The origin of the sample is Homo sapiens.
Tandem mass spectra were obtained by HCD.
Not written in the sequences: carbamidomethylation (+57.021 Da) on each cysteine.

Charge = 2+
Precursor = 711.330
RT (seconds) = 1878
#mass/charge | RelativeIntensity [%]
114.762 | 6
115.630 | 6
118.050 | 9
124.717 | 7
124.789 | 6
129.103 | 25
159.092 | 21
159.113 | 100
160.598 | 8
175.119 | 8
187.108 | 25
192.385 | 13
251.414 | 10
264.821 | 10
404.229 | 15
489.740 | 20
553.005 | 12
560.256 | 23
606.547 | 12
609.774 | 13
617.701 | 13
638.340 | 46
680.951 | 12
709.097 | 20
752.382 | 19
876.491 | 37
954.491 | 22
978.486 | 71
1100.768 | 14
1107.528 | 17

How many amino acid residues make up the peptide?
Residue count: 11.

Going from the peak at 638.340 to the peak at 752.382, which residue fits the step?
The spacing of 114.042 matches asparagine (N), whose residue mass is 114.043.

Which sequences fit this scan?
WQEPENPHTQR
Probability correct: 0.99

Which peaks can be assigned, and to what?
978.486 -> y8, 638.340 -> y5, 560.256 -> b9++, 159.092 -> imm(W), 489.740 -> y8++, 752.382 -> y6, 1107.528 -> y9, 404.229 -> y3, 609.774 -> y10-NH3++, 175.119 -> y1

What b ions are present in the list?
b9.

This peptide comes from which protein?
Dynactin subunit 4 (DCTN4, Q9UJW0), residues 133 to 143.

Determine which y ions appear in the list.
y1, y3, y5, y6, y8 and y9.